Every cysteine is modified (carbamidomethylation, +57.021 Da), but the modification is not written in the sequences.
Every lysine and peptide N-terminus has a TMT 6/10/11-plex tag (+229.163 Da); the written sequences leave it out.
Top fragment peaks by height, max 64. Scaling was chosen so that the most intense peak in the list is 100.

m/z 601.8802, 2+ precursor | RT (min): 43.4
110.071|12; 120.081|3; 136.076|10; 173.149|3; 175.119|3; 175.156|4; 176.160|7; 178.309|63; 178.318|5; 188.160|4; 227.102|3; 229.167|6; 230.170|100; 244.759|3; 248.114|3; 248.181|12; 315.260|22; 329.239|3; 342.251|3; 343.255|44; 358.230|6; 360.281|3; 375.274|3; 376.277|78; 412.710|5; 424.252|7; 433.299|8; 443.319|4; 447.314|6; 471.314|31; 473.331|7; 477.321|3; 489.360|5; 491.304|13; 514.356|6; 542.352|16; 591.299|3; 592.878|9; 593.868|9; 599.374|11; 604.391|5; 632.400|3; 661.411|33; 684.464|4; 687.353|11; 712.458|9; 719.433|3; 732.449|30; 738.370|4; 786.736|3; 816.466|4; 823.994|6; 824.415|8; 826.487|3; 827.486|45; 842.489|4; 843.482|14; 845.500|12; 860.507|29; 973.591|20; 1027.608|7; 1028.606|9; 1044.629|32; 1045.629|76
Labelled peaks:
376.277 → y1 +K
491.304 → y2 +D
604.391 → y3 +I
661.411 → y4 +G
732.449 → y5 +A
860.507 → y6 +Q
343.255 → b1 +L
471.314 → b2 +Q
542.352 → b3 +A
599.374 → b4 +G
712.458 → b5 +I
827.486 → b6 +D
842.489 → y6-H2O
843.482 → y6-NH3
315.260 → a1
443.319 → a2
514.356 → a3
684.464 → a5
592.878 → p-H2O++
230.170 → tag ion
Proposed peptide: LQAGIDK
ID confidence: 99%
Runners-up: none close
Mods: only the fixed ones
Molecular formula: C48[13C]8H97N11[15N]2O15
Bond coverage: 6 of 6
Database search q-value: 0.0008
Order not shown by the fragments: none

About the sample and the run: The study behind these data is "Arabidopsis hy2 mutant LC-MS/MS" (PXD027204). Sample from Arabidopsis thaliana. The peptides come from proteins digested with trypsin. How were the spectra acquired? On Orbitrap Fusion Lumos, using HCD.